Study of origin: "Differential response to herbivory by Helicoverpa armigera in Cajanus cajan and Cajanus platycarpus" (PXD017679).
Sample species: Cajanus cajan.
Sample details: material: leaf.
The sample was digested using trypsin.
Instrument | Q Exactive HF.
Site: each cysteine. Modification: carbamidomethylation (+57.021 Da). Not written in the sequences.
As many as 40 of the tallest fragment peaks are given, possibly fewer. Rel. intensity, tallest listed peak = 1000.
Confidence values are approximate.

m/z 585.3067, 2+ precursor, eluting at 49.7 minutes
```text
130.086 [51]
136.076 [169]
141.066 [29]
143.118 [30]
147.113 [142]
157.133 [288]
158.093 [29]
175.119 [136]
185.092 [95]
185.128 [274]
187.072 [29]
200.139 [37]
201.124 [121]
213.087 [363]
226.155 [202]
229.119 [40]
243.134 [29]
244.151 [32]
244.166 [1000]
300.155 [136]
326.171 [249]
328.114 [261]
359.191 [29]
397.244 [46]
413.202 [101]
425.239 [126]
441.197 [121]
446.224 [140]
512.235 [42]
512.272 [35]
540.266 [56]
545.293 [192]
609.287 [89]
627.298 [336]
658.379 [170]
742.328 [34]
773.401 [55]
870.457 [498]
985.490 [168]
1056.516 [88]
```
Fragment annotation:
147.113 y1
244.166 y2
359.191 y3
446.224 y4
545.293 y5
658.379 y6
773.401 y7
870.457 y8
985.490 y9
1056.516 y10
185.128 b2
300.155 b3
512.235 b5
130.086 y1-NH3
226.155 y2-H2O
157.133 a2
185.092 internal DP-CO
187.072 internal AD
201.124 internal DI-CO
213.087 internal DP
229.119 internal DI
326.171 internal PDI
328.114 internal DPD
425.239 internal PDIV
441.197 internal DPDI
512.272 internal PDIVS
627.298 internal PDIVSD
Shortlist:
#1 LADPDIVSDPK: 0.99
Mods: none | Calculated mass: 1168.5976 Da | Cleavages seen: 10 of 10 | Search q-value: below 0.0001 | Protein: Peptide chain release factor 1 (KK1_010581, A0A151TWB3) | Position in protein: 84-94 | Organism: Cajanus cajan | Order not fixed by the main ion series: none